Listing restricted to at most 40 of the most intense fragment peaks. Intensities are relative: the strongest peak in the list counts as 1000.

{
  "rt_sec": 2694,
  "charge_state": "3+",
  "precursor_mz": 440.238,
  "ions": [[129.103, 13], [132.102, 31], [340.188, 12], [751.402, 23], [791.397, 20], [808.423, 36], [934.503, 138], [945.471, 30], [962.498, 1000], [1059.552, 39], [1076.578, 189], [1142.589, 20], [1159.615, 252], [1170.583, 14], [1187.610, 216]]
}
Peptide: RAYGFRGPGPQL (confidence 90%)
Share of listed intensity explained: 89%
Backbone bonds with an ion: 5 of 11
Species: Homo sapiens
Neutral mass: 1317.692 Da
Stretches of unproven order: R1-R6, P8-G9
Interpreted peaks: {"962.498": "b9", "1159.615": "a11", "1187.610": "b11", "934.503": "a9", "1059.552": "b10", "808.423": "b7", "132.102": "y1", "945.471": "b9-NH3", "751.402": "b6", "791.397": "b7-NH3", "1170.583": "b11-NH3", "340.188": "y3-NH3"}

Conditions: Sample source (organism): Homo sapiens. The sample: strain: ECN90 beta-cell line; material: pancreatic beta cells; treatment: interferon-alpha; fraction: even HPLC fractions pool. Data were acquired on peptides that had not been treated with a protease. Instrument for these spectra: Q Exactive HF.